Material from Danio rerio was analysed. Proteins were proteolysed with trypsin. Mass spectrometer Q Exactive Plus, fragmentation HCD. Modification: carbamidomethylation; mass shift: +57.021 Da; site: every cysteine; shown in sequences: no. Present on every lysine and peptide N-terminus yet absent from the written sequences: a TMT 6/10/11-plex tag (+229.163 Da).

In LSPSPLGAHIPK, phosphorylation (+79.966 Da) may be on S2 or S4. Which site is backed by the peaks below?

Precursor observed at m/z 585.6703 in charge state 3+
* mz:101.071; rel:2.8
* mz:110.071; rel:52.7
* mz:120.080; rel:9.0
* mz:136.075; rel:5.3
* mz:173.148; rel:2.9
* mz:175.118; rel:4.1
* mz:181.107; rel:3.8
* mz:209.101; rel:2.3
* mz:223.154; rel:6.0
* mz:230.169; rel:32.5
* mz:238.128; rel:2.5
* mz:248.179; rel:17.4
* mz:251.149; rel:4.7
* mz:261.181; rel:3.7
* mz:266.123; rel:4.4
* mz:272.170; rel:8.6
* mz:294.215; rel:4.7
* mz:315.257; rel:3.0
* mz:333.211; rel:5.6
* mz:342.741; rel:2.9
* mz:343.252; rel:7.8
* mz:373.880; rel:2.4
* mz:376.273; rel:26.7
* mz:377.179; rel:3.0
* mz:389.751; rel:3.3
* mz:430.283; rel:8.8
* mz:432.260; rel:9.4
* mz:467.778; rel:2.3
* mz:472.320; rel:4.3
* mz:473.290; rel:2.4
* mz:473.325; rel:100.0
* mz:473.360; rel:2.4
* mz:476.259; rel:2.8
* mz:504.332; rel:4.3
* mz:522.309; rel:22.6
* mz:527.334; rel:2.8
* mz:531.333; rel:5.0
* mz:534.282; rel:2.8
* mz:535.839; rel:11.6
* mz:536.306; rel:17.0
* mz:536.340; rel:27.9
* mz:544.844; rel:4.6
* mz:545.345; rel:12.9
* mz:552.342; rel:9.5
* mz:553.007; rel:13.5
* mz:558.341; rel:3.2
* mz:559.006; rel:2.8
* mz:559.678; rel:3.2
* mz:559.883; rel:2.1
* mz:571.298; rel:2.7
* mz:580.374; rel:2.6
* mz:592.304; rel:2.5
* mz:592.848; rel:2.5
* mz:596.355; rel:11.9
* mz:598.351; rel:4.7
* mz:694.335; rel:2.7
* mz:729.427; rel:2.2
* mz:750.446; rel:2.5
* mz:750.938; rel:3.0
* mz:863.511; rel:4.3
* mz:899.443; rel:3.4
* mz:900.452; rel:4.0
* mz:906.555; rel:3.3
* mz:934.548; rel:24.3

Answer: S4 (LSPS[Phospho]PLGAHIPK). When tested against b(2) at 430.283 and b(3) at 527.334, the placement at S4 holds and the placement at S2 does not.

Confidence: near certain, 99%
Annotation: 110.07: imm. H, 181.11: AH-CO internal, 209.10: AH internal, 223.15: HI-CO internal, 230.17: intact tag, 251.15: HI internal, 266.12: GAH internal, 315.26: a(1), 343.25: b(1), 376.27: y(1), 430.28: b(2), 473.33: y(2), 476.26: PLGAH internal, 527.33: b(3), 531.33: y(8)^2+, 536.31: b(9)-H3PO4^2+, 553.01: precursor-H3PO4^3+, 592.85: b(10)-H3PO4^2+, 596.36: b(4)-H3PO4, 694.34: b(4), 863.51: b(7)-H3PO4, 934.55: b(8)-H3PO4